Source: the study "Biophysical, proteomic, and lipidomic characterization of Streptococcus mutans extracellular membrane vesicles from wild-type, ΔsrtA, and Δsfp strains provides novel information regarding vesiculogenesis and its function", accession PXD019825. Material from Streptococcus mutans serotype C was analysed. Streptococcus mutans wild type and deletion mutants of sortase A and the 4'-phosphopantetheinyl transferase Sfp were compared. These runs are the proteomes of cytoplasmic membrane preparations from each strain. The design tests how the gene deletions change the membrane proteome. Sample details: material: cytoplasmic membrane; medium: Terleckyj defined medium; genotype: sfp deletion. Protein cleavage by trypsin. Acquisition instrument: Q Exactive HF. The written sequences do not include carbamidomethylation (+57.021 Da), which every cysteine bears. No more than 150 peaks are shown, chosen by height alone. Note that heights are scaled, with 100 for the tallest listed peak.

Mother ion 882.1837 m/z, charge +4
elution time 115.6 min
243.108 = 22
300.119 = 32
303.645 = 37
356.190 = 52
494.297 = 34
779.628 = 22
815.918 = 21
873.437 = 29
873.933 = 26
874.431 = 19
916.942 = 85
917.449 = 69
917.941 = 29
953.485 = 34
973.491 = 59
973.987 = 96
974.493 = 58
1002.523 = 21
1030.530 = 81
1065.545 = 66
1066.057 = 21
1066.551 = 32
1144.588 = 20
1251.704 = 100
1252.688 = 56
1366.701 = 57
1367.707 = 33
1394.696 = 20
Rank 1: LNQMSTFWTESAAILSDTYN(+0.98)GKIKESDYLAK
Probability correct: 85%
Alternative assignments: something else [15%]
Mods: deamidation on N20; Formula: C157H241N37O53S; Calculated mass: 3524.7021 Da; Mass error: +1.0 ppm; Share of listed intensity explained: 71%; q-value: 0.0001; Protein match: Maltose/maltodextrin ABC transporter, sugar-binding protein MalX (malX, Q8DT28); Taxon: Streptococcus mutans; Order not shown by the fragments: L1-Q3, M4-E10, S11-A12, A13-I14, T18-Y19, G21-I23, K24-D27, Y28-K31
Fragment assignments: 494.30 [y4], 953.49 [y8], 1251.70 [y11], 1366.70 [y12], 815.92 [y14++], 873.44 [y15++], 916.94 [y16++], 973.49 [y17++], 1065.55 [y19++], 1144.59 [y21++], 356.19 [b3], 243.11 [int. NQ], 873.93 [y15++ iso1], 874.43 [y15++ iso2], 917.45 [y16++ iso1], 973.99 [y17++ iso1], 974.49 [y17++ iso2], 1367.71 [y12 iso1]